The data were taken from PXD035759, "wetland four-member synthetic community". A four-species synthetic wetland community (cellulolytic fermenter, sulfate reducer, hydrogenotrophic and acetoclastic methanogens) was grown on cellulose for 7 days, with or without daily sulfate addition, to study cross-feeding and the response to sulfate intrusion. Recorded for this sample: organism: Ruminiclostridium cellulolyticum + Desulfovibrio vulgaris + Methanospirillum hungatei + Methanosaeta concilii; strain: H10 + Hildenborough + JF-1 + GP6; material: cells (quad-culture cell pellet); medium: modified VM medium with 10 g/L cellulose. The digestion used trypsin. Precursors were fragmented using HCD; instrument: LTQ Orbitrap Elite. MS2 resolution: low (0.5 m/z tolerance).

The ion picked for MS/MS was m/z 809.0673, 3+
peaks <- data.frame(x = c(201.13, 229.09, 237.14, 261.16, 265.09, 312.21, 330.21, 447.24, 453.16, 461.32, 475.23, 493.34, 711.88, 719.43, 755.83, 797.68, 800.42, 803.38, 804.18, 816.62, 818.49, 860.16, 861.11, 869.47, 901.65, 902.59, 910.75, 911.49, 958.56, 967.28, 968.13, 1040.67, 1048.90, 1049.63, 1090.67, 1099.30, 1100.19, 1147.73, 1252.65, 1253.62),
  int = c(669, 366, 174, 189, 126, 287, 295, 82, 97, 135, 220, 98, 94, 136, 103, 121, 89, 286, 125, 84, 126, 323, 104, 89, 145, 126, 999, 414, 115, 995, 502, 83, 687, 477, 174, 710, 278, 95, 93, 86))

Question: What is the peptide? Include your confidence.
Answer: DLTYITSQNHGYTIVEESLNK 0.99

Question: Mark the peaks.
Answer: a2+ 201.13 | b2+ 229.09 | y2+ 261.16 | b3-H2O+ 312.21 | b3+ 330.21 | y4+ 461.32 | b4-H2O+ 475.23 | b4+ 493.34 | y6+ 719.43 | y7-H2O+ 800.42 | precursor-H2O+++ 803.38 | y14++ 816.62 | y7+ 818.49 | y15++ 860.16 | y16-H2O++ 901.65 | y16++ 910.75 | y17++ 967.28 | y18++ 1048.90 | y19++ 1099.30 | y11+ 1252.65 | y11+ isotope 1253.62

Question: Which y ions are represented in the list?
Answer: y2, y4, y6, y7, y11, y14, y15, y16, y17, y18 and y19.

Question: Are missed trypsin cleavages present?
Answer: Missed cleavages: none.

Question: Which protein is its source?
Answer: Carbamoyl phosphate synthase small chain (carA, B8I772, Ruminiclostridium cellulolyticum), residues 281 to 301.